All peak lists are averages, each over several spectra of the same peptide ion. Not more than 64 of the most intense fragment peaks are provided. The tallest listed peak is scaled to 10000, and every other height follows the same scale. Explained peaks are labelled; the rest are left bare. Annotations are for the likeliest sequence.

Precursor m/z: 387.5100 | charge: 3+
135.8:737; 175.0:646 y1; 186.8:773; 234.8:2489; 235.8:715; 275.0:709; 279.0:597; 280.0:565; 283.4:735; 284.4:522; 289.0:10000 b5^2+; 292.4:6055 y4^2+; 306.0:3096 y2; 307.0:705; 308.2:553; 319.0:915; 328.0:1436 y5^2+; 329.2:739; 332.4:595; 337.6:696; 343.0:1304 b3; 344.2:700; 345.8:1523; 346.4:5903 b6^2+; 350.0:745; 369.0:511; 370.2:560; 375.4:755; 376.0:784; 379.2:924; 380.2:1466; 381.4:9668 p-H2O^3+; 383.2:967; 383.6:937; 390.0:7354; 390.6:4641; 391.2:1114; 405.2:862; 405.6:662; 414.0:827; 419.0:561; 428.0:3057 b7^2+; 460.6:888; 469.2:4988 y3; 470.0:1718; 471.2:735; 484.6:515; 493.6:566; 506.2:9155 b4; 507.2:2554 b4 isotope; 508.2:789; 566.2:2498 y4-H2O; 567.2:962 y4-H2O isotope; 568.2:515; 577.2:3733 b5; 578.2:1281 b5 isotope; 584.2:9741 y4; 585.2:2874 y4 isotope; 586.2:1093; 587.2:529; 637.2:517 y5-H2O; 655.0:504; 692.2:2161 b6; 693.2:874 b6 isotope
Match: RGEYADYMR
Chance of being right: 0.99
Modifications: none | Formula: C49H73N15O16S | Monoisotopic mass: 1159.5080 Da | Share of listed intensity explained: 64% | Stretches of unproven order: R1-E3

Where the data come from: Sample origin: Danio rerio. The technique used to fragment the peptides was CID. Fragment tolerance: 0.5 m/z.